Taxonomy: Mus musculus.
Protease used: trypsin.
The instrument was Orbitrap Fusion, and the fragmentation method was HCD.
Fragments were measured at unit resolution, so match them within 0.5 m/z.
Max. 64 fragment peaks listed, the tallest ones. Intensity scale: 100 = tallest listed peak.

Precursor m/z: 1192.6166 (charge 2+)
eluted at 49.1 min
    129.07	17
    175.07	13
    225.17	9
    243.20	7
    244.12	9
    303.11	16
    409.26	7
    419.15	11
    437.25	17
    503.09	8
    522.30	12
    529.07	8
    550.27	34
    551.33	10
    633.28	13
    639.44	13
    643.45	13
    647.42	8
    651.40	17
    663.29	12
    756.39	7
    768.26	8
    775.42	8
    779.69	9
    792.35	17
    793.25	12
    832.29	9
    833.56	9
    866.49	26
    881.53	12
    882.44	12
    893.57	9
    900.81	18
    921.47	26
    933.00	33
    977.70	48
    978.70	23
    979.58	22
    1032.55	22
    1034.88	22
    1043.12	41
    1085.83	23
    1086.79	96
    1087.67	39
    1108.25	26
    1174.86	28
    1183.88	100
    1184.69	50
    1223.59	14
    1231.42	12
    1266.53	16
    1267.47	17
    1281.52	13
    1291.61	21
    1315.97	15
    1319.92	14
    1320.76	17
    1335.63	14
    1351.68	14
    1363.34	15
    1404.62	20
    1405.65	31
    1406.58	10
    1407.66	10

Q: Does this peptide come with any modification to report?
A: Negative.

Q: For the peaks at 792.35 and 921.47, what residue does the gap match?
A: The match is glutamate (E): gap 129.12, residue mass 129.04.

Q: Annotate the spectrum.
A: {"y1 +R": 175.07, "y2 +Q": 303.11, "y6": 792.35, "y7 +E": 921.47, "y10 +ELK": 1291.61, "y11 +N": 1405.65, "y17^2+": 1043.12, "y18^2+ +S": 1086.79, "b4": 437.25, "b5 +L": 550.27, "b6 +T": 651.40, "b8 +SQ": 866.49, "b9 +L": 979.58, "b12 +NEL": 1335.63, "y6-NH3": 775.42, "b4-H2O": 419.15, "b6-H2O": 633.28, "a4": 409.26, "a5": 522.30, "y8-NH3 or b18-H2O^2+": 1032.55, "parent-H2O^2+": 1183.88, "b5 isotope": 551.33, "y11 isotope": 1406.58}

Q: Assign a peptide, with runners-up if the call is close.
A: LVSHLTSQLNELKEQMTEQR
Probability: 0.99
Other candidates: none